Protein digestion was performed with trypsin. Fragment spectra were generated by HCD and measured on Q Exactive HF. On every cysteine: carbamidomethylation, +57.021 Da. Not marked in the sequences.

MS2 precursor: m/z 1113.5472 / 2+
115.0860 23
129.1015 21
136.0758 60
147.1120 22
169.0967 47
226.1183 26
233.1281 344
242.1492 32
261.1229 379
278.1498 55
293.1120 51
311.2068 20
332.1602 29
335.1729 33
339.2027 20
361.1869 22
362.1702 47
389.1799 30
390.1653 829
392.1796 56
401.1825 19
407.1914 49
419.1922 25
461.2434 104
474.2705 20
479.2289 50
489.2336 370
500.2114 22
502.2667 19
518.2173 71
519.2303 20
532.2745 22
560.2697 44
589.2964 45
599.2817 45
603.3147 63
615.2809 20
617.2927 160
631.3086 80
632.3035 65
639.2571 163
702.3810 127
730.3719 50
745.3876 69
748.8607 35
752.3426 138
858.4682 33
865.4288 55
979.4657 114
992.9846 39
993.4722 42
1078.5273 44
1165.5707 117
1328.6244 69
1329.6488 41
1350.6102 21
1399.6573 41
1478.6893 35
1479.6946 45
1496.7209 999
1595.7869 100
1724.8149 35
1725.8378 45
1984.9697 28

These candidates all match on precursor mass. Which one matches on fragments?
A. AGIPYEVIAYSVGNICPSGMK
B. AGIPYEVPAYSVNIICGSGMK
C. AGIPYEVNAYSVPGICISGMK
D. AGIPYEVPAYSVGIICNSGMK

Candidate B. In terms of matched b and y ions, the counts are 14 for A, 23 for B, 17 for C and 19 for D.

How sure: 99%
Explained peaks:
m/z 129.1015: y(1)-18
m/z 136.0758: immonium Y
m/z 147.1120: y(1)
m/z 169.0967: int(PA)
m/z 242.1492: b(3)
m/z 261.1229: y(2)-17
m/z 278.1498: y(2)
m/z 293.1120: int(YE)
m/z 311.2068: a(4)
m/z 332.1602: int(PAY)
m/z 335.1729: y(3)
m/z 339.2027: b(4)
m/z 390.1653: int(PYE)
m/z 392.1796: int(YEV)
m/z 419.1922: int(PAYS)
m/z 474.2705: a(5)
m/z 479.2289: y(5)
m/z 489.2336: int(PYEV)
m/z 502.2667: b(5)
m/z 603.3147: a(6)
m/z 631.3086: b(6)
m/z 632.3035: int(PAYSVN)
m/z 639.2571: y(6)
m/z 702.3810: a(7)
m/z 730.3719: b(7)
m/z 748.8607: y(14)^2+
m/z 752.3426: y(7)
m/z 865.4288: y(8)
m/z 979.4657: y(9)
m/z 992.9846: y(18)^2+
m/z 1078.5273: y(10)
m/z 1165.5707: y(11)
m/z 1328.6244: y(12)
m/z 1399.6573: y(13)
m/z 1478.6893: y(14)-18
m/z 1479.6946: y(14)-17
m/z 1496.7209: y(14)
m/z 1595.7869: y(15)
m/z 1724.8149: y(16)
m/z 1984.9697: y(18)